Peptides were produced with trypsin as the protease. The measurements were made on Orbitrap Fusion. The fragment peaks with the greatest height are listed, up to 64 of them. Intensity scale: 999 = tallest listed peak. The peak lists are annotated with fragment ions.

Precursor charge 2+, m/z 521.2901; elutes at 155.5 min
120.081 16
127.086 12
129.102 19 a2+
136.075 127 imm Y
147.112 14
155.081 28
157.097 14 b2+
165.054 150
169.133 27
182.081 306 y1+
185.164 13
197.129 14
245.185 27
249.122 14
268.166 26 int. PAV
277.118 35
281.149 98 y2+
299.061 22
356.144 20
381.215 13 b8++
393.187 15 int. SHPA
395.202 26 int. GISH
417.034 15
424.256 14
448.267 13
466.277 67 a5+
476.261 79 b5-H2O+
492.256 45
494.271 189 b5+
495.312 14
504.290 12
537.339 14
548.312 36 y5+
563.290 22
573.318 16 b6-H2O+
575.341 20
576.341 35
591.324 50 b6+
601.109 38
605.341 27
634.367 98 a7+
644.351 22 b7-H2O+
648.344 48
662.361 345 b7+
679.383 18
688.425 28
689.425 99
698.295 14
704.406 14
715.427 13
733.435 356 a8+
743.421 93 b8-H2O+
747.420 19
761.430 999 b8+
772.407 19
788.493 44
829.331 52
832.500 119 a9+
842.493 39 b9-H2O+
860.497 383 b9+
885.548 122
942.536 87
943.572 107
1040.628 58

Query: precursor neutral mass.
The m/z less the proton mass (1.00728), all multiplied by 2, is 1040.566 Da.

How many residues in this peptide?
10 residues.

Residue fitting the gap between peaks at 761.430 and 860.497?
The gap comes to 99.067. The residue that fits is valine (V), residue mass 99.068.

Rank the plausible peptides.
VGISHPAVVY [very high]

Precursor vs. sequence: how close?
Referenced to the computed m/z of 521.2900, the error is +0.2 ppm.

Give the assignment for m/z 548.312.
At m/z 548.312 the ion is y5+, which denotes the last 5 residues (PAVVY), charge 1+.

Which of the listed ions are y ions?
y1, y2 and y5.

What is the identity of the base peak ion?
For m/z 761.430, the assignment is b8+: the first 8 residues (VGISHPAV), charge 1+.